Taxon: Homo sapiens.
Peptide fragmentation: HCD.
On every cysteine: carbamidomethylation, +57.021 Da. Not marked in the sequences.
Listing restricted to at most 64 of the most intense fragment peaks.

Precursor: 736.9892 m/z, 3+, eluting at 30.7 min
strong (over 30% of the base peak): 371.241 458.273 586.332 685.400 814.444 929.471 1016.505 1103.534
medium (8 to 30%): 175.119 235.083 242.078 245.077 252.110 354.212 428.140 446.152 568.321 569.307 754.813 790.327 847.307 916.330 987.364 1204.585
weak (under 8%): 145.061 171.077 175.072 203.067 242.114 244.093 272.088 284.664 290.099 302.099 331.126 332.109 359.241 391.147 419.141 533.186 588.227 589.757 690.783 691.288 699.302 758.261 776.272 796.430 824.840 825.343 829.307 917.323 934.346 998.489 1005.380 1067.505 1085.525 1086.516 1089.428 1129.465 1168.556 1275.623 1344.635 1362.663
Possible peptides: {"GSDGESDQASATSSDEVQSPVR": 0.99}
Modifications: none | Elemental formula: C85H137N27O42 | Theoretical neutral mass: 2207.9414 Da | Mass error: +2.0 ppm | Backbone bonds with an ion: 16 of 21 | Species: Homo sapiens | Precursor neutral mass: 2207.946 Da
Peak annotations:
145.061  b2
175.072  int SS
175.119  y1
203.067  int SD
242.078  b3-H2O
244.093  int DQ
245.077  int DE
272.088  int SSD-H2O
284.664  y5-H2O²⁺
290.099  int SSD
302.099  int DGE
331.126  int SDQ
332.109  int ESD
354.212  y3-NH3
371.241  y3
391.147  int TSSD
419.141  int SSDE
428.140  b5-H2O
446.152  b5
458.273  y4
533.186  b6
568.321  y5-H2O
569.307  y5-NH3
586.332  y5
685.400  y6
758.261  b8-H2O
776.272  b8
796.430  y7-H2O
814.444  y7
847.307  b9
916.330  b10-H2O
917.323  b10-NH3
929.471  y8
934.346  b10
987.364  b11-H2O
998.489  y9-H2O
1005.380  b11
1016.505  y9
1085.525  y10-H2O
1086.516  y10-NH3
1103.534  y10
1204.585  y11
1275.623  y12
1344.635  y13-H2O
1362.663  y13